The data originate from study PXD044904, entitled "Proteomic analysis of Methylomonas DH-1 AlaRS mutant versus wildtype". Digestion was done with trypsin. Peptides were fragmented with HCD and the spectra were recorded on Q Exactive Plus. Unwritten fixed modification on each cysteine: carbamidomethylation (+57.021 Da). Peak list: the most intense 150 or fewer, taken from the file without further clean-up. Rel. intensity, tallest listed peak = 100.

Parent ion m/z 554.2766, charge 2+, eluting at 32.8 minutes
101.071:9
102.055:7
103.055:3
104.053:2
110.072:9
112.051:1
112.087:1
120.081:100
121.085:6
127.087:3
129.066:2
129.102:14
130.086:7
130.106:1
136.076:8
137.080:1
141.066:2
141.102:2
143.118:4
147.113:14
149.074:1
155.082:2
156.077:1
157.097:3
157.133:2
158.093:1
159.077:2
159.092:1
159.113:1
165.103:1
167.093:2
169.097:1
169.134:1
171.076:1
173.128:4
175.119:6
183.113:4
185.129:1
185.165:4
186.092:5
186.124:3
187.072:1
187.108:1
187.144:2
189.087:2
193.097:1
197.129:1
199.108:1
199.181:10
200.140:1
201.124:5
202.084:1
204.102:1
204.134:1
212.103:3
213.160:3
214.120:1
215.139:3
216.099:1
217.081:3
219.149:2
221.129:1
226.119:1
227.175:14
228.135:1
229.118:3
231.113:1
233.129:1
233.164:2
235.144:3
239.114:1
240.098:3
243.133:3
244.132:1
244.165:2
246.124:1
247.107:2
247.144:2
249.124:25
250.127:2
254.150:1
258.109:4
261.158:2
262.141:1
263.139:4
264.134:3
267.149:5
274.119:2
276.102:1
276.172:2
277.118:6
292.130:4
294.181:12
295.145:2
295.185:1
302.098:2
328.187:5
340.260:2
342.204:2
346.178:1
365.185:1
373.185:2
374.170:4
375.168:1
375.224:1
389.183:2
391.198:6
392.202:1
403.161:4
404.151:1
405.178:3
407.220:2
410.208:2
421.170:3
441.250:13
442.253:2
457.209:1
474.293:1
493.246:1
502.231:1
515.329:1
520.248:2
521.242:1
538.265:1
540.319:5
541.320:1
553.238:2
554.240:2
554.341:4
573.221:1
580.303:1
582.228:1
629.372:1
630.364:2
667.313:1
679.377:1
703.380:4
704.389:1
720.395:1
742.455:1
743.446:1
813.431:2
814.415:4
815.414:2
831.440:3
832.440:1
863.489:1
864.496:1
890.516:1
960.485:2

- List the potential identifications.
  FEQYVFFK (near certain)

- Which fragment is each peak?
  Imm-Q = 101.071, Imm-E = 102.055, Imm-F = 120.081, Imm-F iso1 = 121.085, y1-H2O+ = 129.102, y1-NH3+ = 130.086, y1-H2O+ iso1 = 130.106, Imm-Y = 136.076, Imm-Y iso1 = 137.080, y1+ = 147.113, int(VF-CO) = 219.149, int(YV-CO) = 235.144, int(EQ-H2O) = 240.098, int(VF) = 247.144, a2+ = 249.124, a2+ iso1 = 250.127, int(EQ) = 258.109, int(YV) = 263.139, int(QY-CO) = 264.134, int(FF-CO) = 267.149, y2-H2O+ = 276.172, b2+ = 277.118, int(QY) = 292.130, y2+ = 294.181, int(FF) = 295.145, y2+ iso1 = 295.185, int(QYV) = 391.198, int(QYV) iso1 = 392.202, int(EQY-H2O) = 403.161, b3+ = 405.178, int(YVF) = 410.208, int(EQY) = 421.170, y3+ = 441.250, y3+ iso1 = 442.253, int(QYVF) = 538.265, y4+ = 540.319, y4+ iso1 = 541.320, b5+ = 667.313, y5+ = 703.380, y5+ iso1 = 704.389, y6-NH3+ = 814.415, y6-NH3+ iso1 = 815.414, y6+ = 831.440, y6+ iso1 = 832.440, y7+ = 960.485

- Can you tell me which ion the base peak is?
  The ion observed at m/z 120.081 is Imm-F. It represents the immonium ion of phenylalanine.

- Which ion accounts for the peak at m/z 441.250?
  The identity of the m/z 441.250 peak is y3+: the last 3 residues (FFK), charge 1+.